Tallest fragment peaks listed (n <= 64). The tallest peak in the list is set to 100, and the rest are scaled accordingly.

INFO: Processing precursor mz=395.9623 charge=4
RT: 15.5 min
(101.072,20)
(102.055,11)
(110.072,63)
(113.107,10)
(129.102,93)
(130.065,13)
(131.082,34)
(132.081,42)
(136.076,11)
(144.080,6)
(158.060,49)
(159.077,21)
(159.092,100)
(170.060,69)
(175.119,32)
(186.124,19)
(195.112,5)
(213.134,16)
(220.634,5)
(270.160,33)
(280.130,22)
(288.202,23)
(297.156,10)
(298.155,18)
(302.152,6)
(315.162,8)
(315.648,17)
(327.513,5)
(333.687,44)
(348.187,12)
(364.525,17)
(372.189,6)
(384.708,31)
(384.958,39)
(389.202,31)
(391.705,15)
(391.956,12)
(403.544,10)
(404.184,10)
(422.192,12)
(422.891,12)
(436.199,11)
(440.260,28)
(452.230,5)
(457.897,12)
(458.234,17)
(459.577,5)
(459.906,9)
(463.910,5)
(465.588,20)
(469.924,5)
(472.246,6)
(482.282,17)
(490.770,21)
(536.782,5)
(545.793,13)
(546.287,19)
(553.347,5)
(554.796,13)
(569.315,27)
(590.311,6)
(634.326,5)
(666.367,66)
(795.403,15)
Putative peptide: WKSAQGKEPSGHLR
Conf.: 99%
Calculated monoisotopic mass: 1579.8219 Da | Matched intensity: 55% | Cleavages seen: 12 of 13 | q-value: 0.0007 | Protein match: Prosaposin receptor GPR37 (Gpr37, Q9QY42) | Measured neutral mass: 1579.820 Da | Stretches of unproven order: G6-K7
Interpreted peaks: {"y1 +R": 175.119, "y2 +L": 288.202, "y3++ +H": 213.134, "y4 +G": 482.282, "y5 +S": 569.315, "y6 +P": 666.367, "y6++": 333.687, "y7 +E": 795.403, "y9++ +GK": 490.770, "y9+++": 327.513, "y10++ +Q": 554.796, "y11++ +A": 590.311, "y12+++ +S": 422.891, "y13+++ +K": 465.588, "b8++": 458.234, "y7-H2O++": 389.202, "y10-H2O++": 545.793, "y10-NH3++": 546.287, "b2-NH3": 298.155, "b7-H2O++": 384.708, "p-NH3++++": 391.705, "internal SA-CO": 131.082, "internal SA": 159.077, "internal GK": 186.124, "Q immonium": 101.072, "E immonium": 102.055, "H immonium": 110.072, "W immonium": 159.092, "p-NH3++++ 13C": 391.956}

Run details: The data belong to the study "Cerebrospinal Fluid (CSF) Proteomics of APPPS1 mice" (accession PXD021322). Material from Mus musculus was analysed. Recorded for this sample: material: cerebrospinal fluid; time: adult. Proteins were digested with trypsin. Data were collected with HCD fragmentation on Q Exactive.